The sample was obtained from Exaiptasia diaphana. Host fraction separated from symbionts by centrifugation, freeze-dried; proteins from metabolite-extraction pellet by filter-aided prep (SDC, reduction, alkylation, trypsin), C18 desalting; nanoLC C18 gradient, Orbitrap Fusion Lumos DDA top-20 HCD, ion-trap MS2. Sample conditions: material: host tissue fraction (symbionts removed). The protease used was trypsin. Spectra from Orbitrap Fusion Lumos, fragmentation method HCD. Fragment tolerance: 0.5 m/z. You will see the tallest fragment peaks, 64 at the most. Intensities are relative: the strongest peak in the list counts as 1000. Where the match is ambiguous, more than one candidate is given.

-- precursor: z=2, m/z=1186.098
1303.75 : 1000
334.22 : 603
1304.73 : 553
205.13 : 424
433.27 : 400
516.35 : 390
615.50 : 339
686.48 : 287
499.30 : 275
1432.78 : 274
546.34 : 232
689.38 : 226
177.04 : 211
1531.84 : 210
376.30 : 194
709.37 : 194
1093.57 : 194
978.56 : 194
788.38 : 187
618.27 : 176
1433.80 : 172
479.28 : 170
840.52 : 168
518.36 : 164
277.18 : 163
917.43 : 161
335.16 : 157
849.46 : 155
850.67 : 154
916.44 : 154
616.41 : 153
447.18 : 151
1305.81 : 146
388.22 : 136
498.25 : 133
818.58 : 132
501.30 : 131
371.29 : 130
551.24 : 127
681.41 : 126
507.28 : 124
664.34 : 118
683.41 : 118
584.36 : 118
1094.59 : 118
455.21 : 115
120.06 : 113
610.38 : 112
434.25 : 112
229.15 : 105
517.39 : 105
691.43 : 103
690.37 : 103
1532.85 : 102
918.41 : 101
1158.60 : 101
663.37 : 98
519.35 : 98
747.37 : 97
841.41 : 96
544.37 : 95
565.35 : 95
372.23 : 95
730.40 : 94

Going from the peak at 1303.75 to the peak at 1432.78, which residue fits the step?
The match is glutamate (E): gap 129.03, residue mass 129.04.

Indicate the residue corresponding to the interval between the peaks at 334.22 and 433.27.
Difference 99.05, in line with valine (V) (residue mass 99.07).

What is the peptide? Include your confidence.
{"GFEVLYMVEPIDEYAVQQLK": 0.99}

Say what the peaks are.
120.06 imm. F | 205.13 b2 | 334.22 b3 | 371.29 y3-NH3 | 388.22 y3 | 433.27 b4 | 434.25 b4 13C | 498.25 y4-H2O | 499.30 y4-NH3 | 516.35 y4 | 517.39 y4 13C | 518.36 a5 | 546.34 b5 | 615.50 y5 | 616.41 y5 13C | 681.41 a6 | 686.48 y6 | 691.43 b6-H2O | 709.37 b6 | 840.52 b7 | 841.41 b7 13C | 849.46 y7 | 978.56 y8 | 1093.57 y9 | 1094.59 y9 13C | 1303.75 y11 | 1304.73 y11 13C | 1432.78 y12 | 1433.80 y12 13C | 1531.84 y13 | 1532.85 y13 13C

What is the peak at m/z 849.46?
m/z 849.46 is identified as y7, representing the last 7 residues (YAVQQLK), charge 1+.